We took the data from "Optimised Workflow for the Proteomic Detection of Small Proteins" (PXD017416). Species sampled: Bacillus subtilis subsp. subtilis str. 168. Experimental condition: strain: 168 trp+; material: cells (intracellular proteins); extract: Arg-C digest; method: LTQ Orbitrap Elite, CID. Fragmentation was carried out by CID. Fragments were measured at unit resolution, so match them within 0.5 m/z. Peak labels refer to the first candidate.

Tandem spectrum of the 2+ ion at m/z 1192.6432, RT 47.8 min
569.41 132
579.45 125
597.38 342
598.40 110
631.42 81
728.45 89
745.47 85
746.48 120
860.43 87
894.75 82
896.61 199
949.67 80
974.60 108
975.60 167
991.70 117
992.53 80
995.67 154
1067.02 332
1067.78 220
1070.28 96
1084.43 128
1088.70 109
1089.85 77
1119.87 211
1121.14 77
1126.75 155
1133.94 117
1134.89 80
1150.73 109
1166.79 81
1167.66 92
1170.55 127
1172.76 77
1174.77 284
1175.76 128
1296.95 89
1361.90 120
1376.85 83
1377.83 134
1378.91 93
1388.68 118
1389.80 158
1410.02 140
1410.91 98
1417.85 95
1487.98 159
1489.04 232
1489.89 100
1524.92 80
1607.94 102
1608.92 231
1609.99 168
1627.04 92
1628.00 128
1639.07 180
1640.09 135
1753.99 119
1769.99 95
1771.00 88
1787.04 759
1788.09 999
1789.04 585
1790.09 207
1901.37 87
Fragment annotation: y6 = 631.42, y7 = 745.47, y8 = 860.43, y9 = 975.60, y10 = 1088.70, y13 = 1389.80, y14 = 1489.04, y17 = 1788.09, y17 2+ = 894.75, b5 = 597.38, b8 = 896.61, b9 = 995.67, b12 = 1296.95, b13 = 1410.02, b14 = 1524.92, b16 = 1753.99, b20 2+ = 1070.28, y7-NH3 = 728.45, y11-NH3 = 1172.76, y17-H2O = 1769.99, b5-H2O = 579.45, a5 = 569.41, b21 2+ or y21-H2O 2+ = 1119.87, b5 isotope = 598.40, y10 isotope = 1089.85, b13 isotope = 1410.91, y14 isotope = 1489.89, y17-H2O isotope = 1771.00, y17 isotope = 1789.04
Peptide: KLLEIPSDVTVTLN(deam)DNNTVAVK
P(correct): 0.90
Other candidates: KLLEIPSDVTVTLNDN(deam)NTVAVK 0.05
The site of the modification is ambiguous.
Calculated mass: 2383.2846 Da | Precursor mass error: -5.4 ppm | Intensity explained: 48% | Organism: Bacillus subtilis | Observed mass: 2383.272 Da | Residues the ladder does not order: K1-I5, P6-D8, T10-T12, N17-A20, V21-K22